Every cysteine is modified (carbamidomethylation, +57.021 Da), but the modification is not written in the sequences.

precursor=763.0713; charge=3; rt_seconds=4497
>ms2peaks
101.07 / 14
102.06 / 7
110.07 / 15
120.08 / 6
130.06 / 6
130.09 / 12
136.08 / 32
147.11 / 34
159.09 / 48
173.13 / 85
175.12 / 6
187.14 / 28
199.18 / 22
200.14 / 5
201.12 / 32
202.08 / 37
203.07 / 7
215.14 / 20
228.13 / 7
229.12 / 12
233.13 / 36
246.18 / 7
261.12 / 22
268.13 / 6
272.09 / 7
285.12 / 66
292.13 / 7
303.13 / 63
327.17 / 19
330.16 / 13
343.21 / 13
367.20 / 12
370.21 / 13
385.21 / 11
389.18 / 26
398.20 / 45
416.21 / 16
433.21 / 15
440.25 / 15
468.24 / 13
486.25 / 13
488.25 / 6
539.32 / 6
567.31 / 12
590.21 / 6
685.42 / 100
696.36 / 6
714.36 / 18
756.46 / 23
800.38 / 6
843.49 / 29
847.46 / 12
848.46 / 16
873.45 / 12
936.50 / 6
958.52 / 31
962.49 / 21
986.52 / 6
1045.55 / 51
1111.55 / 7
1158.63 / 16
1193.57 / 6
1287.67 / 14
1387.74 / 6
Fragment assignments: y1 +K at 147.11 | y2 +V at 246.18 | y7 at 685.42 | y7^2 at 343.21 | y8 +A at 756.46 | y9 +S at 843.49 | y10 +D at 958.52 | y11 +S at 1045.55 | y12 +I at 1158.63 | y13 +E at 1287.67 | y19^2 at 936.50 | b2 +SN at 202.08 | b3 +T at 303.13 | b4 +L at 416.21 | y1-NH3 at 130.09 | b3-H2O at 285.12 | b4-H2O at 398.20 | internal-VT-CO at 173.13 | internal-TL-CO at 187.14 | internal-VT at 201.12 | internal-SD at 203.07 | internal-TL at 215.14 | internal-VE at 229.12 | internal-APSA at 327.17 | internal-TVE at 330.16 | internal-PTSV at 385.21 | internal-PSAAL at 440.25 | internal-PTSVT at 486.25 | internal-PSAALV at 539.32 | imm. E at 102.06
Proposed sequence: SNTLPTSVTVEISDSAPSAALVK 99%
Molecular formula: C98H167N25O37
Theoretical neutral mass: 2286.1955 Da
Share of listed intensity explained: 64%
Bond coverage: 12 of 22
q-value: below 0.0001
From protein: Capping protein-inhibiting regulator of actin dynamics (Cracd, Q5PR69)
Protein positions: 1230-1252
Organism: Mus musculus
Order not shown by the fragments: S1-N2, P5-V10, P17-L21

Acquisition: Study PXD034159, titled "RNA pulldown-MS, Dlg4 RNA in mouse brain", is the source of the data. This sample is of Mus musculus origin. Conditions of this sample: material: brain lysate; extract: RNA pulldown eluate (biotin elution). Proteolysis was carried out with trypsin. Instrument: Q Exactive HF.